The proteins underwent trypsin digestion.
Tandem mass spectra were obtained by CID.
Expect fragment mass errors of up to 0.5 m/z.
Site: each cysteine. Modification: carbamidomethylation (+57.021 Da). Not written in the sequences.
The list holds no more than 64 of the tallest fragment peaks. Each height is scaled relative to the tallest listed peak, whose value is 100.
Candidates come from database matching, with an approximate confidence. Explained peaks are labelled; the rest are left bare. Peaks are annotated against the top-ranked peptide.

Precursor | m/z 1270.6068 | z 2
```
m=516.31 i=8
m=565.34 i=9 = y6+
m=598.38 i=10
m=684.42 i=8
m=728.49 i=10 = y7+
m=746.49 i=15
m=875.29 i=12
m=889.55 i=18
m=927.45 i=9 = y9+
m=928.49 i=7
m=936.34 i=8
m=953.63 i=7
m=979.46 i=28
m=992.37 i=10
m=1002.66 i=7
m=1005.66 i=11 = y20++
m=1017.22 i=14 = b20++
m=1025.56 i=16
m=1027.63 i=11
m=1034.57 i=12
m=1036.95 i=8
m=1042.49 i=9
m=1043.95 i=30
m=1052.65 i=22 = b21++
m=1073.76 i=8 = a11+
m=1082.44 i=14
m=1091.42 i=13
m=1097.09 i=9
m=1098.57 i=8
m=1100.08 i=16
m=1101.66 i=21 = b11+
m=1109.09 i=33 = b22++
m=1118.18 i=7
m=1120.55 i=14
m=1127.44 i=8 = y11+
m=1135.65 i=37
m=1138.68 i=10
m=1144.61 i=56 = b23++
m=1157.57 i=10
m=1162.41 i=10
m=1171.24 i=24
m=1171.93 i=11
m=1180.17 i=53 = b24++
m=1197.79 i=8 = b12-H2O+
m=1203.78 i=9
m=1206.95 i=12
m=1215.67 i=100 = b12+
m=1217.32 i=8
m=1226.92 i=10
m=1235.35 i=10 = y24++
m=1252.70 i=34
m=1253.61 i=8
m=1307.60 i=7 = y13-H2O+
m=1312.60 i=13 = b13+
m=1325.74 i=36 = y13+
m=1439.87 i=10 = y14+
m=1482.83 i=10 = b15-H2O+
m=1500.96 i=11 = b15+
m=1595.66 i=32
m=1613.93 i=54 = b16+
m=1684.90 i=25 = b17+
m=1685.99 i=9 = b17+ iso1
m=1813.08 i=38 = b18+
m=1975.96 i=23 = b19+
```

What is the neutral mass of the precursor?
2539.199 Da [(m/z − 1.00728) × 2].

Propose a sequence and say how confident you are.
- AMTNLASHSTSNPTSIAQYGAIAAY, probability 0.99

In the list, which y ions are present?
y6, y7, y9, y11, y13, y14, y20 and y24.

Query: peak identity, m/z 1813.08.
The peak at m/z 1813.08 comes from b18+, that is, the first 18 residues (AMTNLASHSTSNPTSIAQ), charge 1+.

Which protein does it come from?
Aspartate aminotransferase (aspB, P53001), residues 258 to 282.